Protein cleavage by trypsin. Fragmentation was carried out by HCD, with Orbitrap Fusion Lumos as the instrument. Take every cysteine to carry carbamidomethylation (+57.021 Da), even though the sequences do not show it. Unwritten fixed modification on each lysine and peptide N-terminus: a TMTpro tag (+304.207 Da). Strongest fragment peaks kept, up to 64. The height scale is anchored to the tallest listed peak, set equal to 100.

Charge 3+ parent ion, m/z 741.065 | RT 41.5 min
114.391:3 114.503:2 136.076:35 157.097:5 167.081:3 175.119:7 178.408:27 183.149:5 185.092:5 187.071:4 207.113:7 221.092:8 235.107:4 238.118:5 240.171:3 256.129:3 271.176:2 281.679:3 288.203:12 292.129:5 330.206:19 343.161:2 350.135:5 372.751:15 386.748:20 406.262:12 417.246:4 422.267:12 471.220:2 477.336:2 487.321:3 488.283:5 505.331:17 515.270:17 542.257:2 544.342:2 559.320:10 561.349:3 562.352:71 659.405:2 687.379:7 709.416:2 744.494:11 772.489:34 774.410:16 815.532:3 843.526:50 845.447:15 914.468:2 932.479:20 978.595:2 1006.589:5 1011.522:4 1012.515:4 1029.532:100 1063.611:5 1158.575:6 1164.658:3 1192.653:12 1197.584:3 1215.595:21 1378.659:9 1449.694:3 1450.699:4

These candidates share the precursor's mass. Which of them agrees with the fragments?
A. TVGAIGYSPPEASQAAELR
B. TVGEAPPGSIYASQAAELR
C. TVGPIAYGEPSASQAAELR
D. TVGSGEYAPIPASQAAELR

C fits best. Matched b and y ions per candidate: 11 for A, 11 for B, 24 for C and 11 for D.

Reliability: 0.99
Fragment annotation:
y1 175.119
y2 288.203
y3 417.246
y4 488.283
y5 559.320
y6 687.379
y7 774.410
y8 845.447
y9 932.479
y10 1029.532
y10 2+ 515.270
y11 1158.575
y12 1215.595
y13 1378.659
y14 1449.694
b1 406.262
b2 505.331
b3 562.352
b4 659.405
b5 772.489
b6 843.526
b7 1006.589
b8 1063.611
b9 1192.653
y2-NH3 271.176
y9-H2O 914.468
y10-H2O 1011.522
y10-NH3 1012.515
y12-H2O 1197.584
b2-H2O 487.321
b3-H2O 544.342
a2 477.336
a5 744.494
a6 815.532
a7 978.595
a9 1164.658
internal VG 157.097
internal PS-H2O 167.081
internal PS 185.092
internal GE 187.071
internal AY-CO 207.113
internal YG 221.092
internal AY 235.107
internal PSA-H2O 238.118
internal PSA 256.129
internal AYG 292.129
internal PSAS 343.161
internal YGE 350.135
internal PSASQ 471.220
internal PSASQA 542.257
Imm-Y 136.076
y14 isotope 1450.699